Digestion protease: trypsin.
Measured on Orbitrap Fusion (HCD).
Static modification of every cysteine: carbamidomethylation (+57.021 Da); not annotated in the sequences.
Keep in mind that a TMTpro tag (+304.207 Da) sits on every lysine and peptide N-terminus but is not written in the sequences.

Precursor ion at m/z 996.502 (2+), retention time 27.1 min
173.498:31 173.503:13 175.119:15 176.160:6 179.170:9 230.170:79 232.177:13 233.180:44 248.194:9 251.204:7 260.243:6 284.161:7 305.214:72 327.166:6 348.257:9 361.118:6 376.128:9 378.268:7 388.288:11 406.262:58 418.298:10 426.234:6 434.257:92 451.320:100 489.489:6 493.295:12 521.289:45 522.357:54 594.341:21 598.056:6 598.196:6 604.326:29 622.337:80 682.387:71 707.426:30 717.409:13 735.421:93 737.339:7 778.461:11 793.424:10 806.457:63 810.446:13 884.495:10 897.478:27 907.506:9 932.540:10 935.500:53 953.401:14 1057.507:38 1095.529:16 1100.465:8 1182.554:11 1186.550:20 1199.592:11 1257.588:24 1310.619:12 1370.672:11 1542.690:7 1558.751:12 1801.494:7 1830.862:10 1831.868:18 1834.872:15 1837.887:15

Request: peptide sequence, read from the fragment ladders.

In neutral form, the 2+ precursor at m/z 996.502 has a mass of 1990.989 Da.

With water plus a proton (19.018) as the starting point, the y ladder from the C-terminus reads:
y1 451.320: +432.302 = K(+304.21)
y2 522.357: +71.037 = A
y3 682.387: +160.030 = C(+57.02)
y4 810.446: +128.059 = Q
y5 897.478: +87.032 = S
y6 1057.507: +160.029 = C(+57.02)
y7 1186.550: +129.043 = E
y8 1257.588: +71.038 = A
y9 1370.672: +113.084 = L/I
y11 1558.751: +188.079 = a gap that fits G + M, or S + T (order open)
How far from the last y ion to MH+? 433.25 = E with the terminal +304.21

The b series is read from the N-terminus and starts from a proton (1.007):
b1 434.257: +433.250 = E with the terminal +304.21
b2 521.289: +87.032 = S
b3 622.337: +101.048 = T
b4 735.421: +113.084 = L/I
b5 806.457: +71.036 = A
b6 935.500: +129.043 = E
b7 1095.529: +160.029 = C(+57.02)
b8 1182.554: +87.025 = S
b9 1310.619: +128.065 = Q
The whole peptide (MH+ - H2O) lies 663.37 above the last b ion, matching a gap of unknown composition

The matched peptide reads ESTLAECSQCAK and has a calculated mass of 1990.995 Da. These steps cannot tell L from I.

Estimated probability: 99%
Interpreted peaks:
451.320 → y(1)
522.357 → y(2)
682.387 → y(3)
810.446 → y(4)
897.478 → y(5)
1057.507 → y(6)
1186.550 → y(7)
1257.588 → y(8)
1370.672 → y(9)
1558.751 → y(11)
434.257 → b(1)
521.289 → b(2)
622.337 → b(3)
735.421 → b(4)
806.457 → b(5)
935.500 → b(6)
1095.529 → b(7)
1182.554 → b(8)
1310.619 → b(9)
793.424 → y(4)-NH3
604.326 → b(3)-H2O
717.409 → b(4)-H2O
406.262 → a(1)
493.295 → a(2)
594.341 → a(3)
707.426 → a(4)
778.461 → a(5)
907.506 → a(6)
361.118 → int AEC
376.128 → int CSQ
305.214 → intact tag